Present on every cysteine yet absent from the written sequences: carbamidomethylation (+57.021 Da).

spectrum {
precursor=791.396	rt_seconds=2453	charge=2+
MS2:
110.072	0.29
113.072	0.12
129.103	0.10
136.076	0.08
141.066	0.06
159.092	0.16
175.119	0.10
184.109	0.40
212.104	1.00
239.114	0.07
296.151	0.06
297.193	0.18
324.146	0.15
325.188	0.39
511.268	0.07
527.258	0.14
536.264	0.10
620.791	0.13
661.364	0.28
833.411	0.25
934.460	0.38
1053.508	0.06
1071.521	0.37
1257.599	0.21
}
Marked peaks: y1+ (175.12), y6+ (661.36), y8+ (833.41), y9+ (934.46), y10+ (1071.52), y10++ (536.26), y11+ (1257.60), b1+ (141.07), b2+ (212.10), b3+ (325.19), b4+ (511.27), y10-H2O+ (1053.51), y10-H2O++ (527.26), y11-NH3++ (620.79), a1+ (113.07), a2+ (184.11), a3+ (297.19), int. HT (239.11), int. WH-CO (296.15), int. WH (324.15), imm. H (110.07), imm. W (159.09)
Candidate peptides:
#1 [Delta:H(2)C(2)]-NALWHTGDTASQVR, 0.90
Calculated monoisotopic mass: 1580.7696 Da
Matched intensity: 97%
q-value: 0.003
Species: Equus caballus
Order taken from the database: G7-D8, T9-V13

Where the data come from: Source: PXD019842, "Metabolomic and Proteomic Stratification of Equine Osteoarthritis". The sample was obtained from Equus caballus. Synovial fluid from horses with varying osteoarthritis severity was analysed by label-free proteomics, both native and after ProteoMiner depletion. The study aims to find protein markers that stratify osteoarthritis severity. Experimental condition: material: synovial fluid; extract: ProteoMiner depleted. Protease used: trypsin. The data come from Q Exactive.